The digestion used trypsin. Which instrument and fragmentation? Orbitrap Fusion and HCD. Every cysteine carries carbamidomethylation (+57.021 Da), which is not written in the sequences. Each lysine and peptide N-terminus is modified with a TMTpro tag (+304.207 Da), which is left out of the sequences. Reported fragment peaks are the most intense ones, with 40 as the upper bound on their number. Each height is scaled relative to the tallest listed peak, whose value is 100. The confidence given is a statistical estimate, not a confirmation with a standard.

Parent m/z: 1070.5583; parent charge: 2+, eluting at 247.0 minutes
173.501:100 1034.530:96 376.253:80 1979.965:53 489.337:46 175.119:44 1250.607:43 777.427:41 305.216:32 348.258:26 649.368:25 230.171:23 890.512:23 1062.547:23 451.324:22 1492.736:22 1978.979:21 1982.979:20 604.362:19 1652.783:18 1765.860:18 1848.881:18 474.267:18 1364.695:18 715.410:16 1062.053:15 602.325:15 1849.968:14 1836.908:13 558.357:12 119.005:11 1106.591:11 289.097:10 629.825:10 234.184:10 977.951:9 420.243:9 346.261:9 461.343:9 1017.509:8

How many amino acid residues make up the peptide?
16 amino acid residues.

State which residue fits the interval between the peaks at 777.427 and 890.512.
The observed gap, 113.085, agrees with the residue mass of leucine or isoleucine (L/I), 113.084.

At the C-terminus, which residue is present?
R (arginine).

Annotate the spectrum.
175.119,y1 +R
474.267,y4 +AVE
602.325,y5 +Q
715.410,y6 +L
1034.530,y9 +STM
1250.607,y11 +TD
376.253,b1 +A
489.337,b2 +L
649.368,b3 +C
777.427,b4 +Q
890.512,b5 +I
1106.591,b7 +TD
1017.509,y9-NH3
348.258,a1
461.343,a2
1062.053,precursor-NH3^2+
289.097,internal CQ
305.216,intact tag
1062.547,precursor-NH3^2+ M+1

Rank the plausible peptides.
ALCQITDSTMLQAVER
ID confidence: 0.99

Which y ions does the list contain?
y1, y4, y5, y6, y9 and y11.

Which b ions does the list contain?
b1, b2, b3, b4, b5 and b7.